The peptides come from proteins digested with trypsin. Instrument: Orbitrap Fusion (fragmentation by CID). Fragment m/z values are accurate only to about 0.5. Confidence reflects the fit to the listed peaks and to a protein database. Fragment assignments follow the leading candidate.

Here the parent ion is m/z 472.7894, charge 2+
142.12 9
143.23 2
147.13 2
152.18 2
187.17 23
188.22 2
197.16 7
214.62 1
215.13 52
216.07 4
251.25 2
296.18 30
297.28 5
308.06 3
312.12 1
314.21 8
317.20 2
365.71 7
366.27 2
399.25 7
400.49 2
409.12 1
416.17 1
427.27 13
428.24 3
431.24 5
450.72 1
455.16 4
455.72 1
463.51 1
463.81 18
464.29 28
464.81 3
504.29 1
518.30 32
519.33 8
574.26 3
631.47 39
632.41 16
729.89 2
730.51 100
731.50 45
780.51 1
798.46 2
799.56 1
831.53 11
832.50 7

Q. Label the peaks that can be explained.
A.
m/z 147.13: y1
m/z 317.20: y3
m/z 431.24: y4
m/z 518.30: y5
m/z 631.47: y6
m/z 730.51: y7
m/z 365.71: y7++
m/z 831.53: y8
m/z 215.13: b2
m/z 314.21: b3
m/z 427.27: b4
m/z 798.46: b8
m/z 197.16: b2-H2O
m/z 296.18: b3-H2O
m/z 780.51: b8-H2O
m/z 187.17: a2
m/z 399.25: a4
m/z 463.81: prec-H2O++
m/z 428.24: b4 isotope
m/z 519.33: y5 isotope
m/z 632.41: y6 isotope
m/z 731.50: y7 isotope
m/z 799.56: b8 isotope
m/z 832.50: y8 isotope

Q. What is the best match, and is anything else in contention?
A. ITVLSNGLK
Match confidence: 99%

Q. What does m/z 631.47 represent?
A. The ion y6 gives the peak at m/z 631.47; it corresponds to the last 6 residues (LSNGLK), charge 1+.

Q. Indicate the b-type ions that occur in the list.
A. b2, b3, b4 and b8.